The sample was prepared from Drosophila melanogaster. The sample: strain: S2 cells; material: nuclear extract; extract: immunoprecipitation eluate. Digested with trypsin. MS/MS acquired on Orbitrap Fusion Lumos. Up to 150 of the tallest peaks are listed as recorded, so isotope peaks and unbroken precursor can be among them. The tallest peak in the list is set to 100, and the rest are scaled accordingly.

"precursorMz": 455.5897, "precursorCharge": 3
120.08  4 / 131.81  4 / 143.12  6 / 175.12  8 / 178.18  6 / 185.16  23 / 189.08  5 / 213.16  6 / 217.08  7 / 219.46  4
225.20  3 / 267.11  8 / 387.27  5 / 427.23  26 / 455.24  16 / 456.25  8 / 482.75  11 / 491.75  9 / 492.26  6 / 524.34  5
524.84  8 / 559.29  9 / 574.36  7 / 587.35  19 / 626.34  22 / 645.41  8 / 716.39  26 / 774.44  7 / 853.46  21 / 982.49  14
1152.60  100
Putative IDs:
#1 IVGIEHQ[+0.9840]AELVR - 99%
Theoretical neutral mass: 1363.7460 Da
Mass error: +1.0 ppm
Explained intensity: 72%
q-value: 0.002
Order not fixed by the main ion series: G3-I4, A8-E9, L10-V11
Marked peaks: y1 (175.12), a2 (185.16), b2 (213.16), EH internal (267.11), y3 (387.27), y7^2 (427.23), y8-18^2 (482.75), y8^2 (491.75), y5 (587.35), y11^2 (626.34), y6 (716.39), y7 (853.46), y8 (982.49), y10 (1152.60)